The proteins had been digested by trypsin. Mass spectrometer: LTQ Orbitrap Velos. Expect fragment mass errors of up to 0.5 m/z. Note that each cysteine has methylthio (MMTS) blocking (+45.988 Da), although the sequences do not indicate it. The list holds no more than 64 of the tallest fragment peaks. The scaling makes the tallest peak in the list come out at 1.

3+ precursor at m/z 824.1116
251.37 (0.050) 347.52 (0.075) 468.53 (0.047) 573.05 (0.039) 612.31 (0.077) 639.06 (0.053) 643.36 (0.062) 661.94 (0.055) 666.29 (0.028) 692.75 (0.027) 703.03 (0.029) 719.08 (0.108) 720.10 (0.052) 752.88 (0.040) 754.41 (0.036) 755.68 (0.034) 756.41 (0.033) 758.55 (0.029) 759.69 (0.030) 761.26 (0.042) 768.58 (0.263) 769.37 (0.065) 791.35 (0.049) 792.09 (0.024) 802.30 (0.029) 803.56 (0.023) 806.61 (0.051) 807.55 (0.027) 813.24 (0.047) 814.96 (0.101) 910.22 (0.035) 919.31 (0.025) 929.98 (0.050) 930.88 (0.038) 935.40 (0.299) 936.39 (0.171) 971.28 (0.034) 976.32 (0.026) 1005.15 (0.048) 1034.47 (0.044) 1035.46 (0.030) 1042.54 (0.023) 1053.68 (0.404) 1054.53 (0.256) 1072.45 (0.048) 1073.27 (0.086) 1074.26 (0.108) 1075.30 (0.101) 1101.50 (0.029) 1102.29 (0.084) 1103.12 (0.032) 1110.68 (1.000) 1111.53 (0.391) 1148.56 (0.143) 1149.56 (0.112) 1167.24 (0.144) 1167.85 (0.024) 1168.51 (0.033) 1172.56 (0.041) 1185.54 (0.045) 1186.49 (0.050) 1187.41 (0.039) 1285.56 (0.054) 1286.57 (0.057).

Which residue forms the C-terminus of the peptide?
Arginine (R)

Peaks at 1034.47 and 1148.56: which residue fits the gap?
A difference of 114.09 is observed; it matches asparagine (N), residue mass 114.04.

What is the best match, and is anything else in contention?
HINPSPAIELIHNVPPEPKPDR
Certainty: 0.99

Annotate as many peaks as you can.
y5 612.31 | y8 935.40 | y9 1034.47 | y10 1148.56 | y11 1285.56 | y11 2+ 643.36 | y13 2+ 756.41 | y18 2+ 1005.15 | y19 2+ 1053.68 | y20 2+ 1110.68 | y21 2+ 1167.24 | b10 1072.45 | b11 1185.54 | b12 2+ 661.94 | b13 2+ 719.08 | b14 2+ 768.58 | b17 2+ 929.98 | b19 2+ 1042.54 | y8 M+1 936.39 | y9 M+1 1035.46 | y10 M+1 1149.56

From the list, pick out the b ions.
b10, b11, b12, b13, b14, b17 and b19.

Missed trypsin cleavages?
Missed sites: 0.